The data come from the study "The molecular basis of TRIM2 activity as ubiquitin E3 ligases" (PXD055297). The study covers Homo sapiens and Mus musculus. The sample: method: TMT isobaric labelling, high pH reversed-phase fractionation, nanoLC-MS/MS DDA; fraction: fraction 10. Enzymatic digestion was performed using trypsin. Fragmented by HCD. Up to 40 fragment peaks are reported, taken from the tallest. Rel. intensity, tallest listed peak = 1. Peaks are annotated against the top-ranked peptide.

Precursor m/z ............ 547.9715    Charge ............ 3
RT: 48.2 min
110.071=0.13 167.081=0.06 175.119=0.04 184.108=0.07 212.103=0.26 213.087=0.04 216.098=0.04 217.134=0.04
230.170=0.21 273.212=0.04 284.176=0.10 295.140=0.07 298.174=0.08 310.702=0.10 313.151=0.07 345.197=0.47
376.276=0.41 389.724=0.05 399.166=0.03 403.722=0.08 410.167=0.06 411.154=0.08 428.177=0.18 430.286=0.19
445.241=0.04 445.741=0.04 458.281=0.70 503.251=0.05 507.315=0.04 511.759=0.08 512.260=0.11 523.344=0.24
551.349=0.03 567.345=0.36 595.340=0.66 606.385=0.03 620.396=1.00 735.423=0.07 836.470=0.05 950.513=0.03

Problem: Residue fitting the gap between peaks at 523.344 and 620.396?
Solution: A residue mass of 97.053, that of proline (P), matches the observed gap of 97.052.

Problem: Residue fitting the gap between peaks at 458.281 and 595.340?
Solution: The two peaks differ by 137.059; this matches histidine (H), residue mass 137.059.

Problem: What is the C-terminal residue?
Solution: K = lysine.

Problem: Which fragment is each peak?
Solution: 110.07 imm. H, 184.11 PN-CO internal, 212.10 PN internal, 213.09 DP internal, 216.10 NT internal, 230.17 cleaved tag, 295.14 PNT-H2O internal, 298.17 b3^2+, 310.70 y3^2+, 313.15 PNT internal, 345.20 b1, 376.28 y1, 403.72 b5^2+, 428.18 PNTD internal, 430.29 a2, 445.24 b6-H2O^2+, 445.74 b6-H2O^2+ 13C, 458.28 b2, 503.25 b7-NH3^2+, 511.76 b7^2+, 523.34 y2, 567.35 a3, 595.34 b3, 620.40 y3, 735.42 y4, 836.47 y5, 950.51 y6

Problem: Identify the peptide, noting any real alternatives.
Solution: [TMT6plex]-DLHPNTDPFK[TMT6plex] - 0.99

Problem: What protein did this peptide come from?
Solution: Cadherin-13 (CDH13, P55290, Homo sapiens), residues 610 to 619; the same sequence is also encoded elsewhere (other genes: 1).

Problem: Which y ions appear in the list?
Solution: y1, y2, y3, y4, y5 and y6.